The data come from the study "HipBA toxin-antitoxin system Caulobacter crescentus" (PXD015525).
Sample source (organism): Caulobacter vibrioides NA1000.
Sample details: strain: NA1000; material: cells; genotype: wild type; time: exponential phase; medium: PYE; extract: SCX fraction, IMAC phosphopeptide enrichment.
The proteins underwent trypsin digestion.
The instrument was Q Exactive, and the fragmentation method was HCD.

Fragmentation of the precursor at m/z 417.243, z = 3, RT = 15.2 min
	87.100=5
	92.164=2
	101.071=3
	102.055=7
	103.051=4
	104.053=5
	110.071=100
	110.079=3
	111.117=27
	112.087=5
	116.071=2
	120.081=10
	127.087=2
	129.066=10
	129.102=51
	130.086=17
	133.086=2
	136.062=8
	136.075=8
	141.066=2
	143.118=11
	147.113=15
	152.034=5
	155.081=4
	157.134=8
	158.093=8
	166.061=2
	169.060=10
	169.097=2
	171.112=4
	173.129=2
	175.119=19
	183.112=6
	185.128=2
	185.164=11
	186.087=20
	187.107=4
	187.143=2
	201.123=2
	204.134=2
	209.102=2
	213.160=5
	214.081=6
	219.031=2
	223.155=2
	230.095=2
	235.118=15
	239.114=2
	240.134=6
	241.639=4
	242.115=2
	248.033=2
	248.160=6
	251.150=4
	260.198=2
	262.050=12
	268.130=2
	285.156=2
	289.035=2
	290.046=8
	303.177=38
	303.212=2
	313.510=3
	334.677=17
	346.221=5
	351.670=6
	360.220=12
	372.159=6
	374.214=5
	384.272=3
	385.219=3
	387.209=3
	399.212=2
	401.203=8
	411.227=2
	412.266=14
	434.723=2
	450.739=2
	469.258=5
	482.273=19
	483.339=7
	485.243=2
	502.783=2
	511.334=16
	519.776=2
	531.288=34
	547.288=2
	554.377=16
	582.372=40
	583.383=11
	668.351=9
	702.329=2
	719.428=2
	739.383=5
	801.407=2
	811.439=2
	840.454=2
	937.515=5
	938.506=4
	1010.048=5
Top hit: RAALVAHLDGAR, almost certain
Modified residues: none; Chemical formula: C53H92N20O15; Calculated mass: 1248.7051 Da; Intensity explained: 42%; Bonds covered: 7 of 11
Annotation: imm. H (110.071); imm. R-NH3 (112.087); y1-NH3 (158.093); y1 (175.119); y3 (303.177); y6^2 (334.677); b7^2 (360.220); a4 (384.272); b4 (412.266); a5 (483.339); b10^2 (502.783); b5 (511.334); y5 (531.288); a6 (554.377); b6 (582.372); y6 (668.351); b7 (719.428); y7 (739.383)